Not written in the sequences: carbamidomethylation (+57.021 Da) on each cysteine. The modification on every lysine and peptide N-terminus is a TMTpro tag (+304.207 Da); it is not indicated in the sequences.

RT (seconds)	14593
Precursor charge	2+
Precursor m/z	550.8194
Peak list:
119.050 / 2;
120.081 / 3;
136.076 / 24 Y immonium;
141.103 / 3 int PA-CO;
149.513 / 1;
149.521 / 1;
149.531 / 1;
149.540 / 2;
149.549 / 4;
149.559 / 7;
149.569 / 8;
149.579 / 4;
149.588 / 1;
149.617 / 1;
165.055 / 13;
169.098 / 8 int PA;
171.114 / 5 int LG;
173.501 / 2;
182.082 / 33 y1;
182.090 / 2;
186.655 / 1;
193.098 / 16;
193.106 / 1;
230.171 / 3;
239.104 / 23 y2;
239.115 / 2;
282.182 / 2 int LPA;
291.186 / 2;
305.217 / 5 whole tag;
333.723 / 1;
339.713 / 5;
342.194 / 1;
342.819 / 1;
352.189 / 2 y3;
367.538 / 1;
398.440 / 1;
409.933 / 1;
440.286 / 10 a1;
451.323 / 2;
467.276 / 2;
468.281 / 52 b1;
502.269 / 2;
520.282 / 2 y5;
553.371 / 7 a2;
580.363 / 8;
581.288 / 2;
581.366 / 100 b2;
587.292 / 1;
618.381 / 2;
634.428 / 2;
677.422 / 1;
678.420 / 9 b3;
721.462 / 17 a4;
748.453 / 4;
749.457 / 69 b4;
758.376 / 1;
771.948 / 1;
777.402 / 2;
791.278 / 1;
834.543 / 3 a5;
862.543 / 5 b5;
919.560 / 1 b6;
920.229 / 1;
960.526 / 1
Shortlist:
1. YLPALGY, probability 0.98
Molecular formula: C48[13C]7H82N8[15N]2O13
Theoretical neutral mass: 1099.6238 Da
Error: +0.4 ppm
Source protein: Tyrosine--tRNA ligase, cytoplasmic (Yars1, Q91WQ3)
Residues: 198-204

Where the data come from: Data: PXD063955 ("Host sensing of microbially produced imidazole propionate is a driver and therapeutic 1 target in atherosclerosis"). Sample origin: Mus musculus. Protein cleavage by trypsin. Note that the data were acquired on Orbitrap Fusion with HCD fragmentation.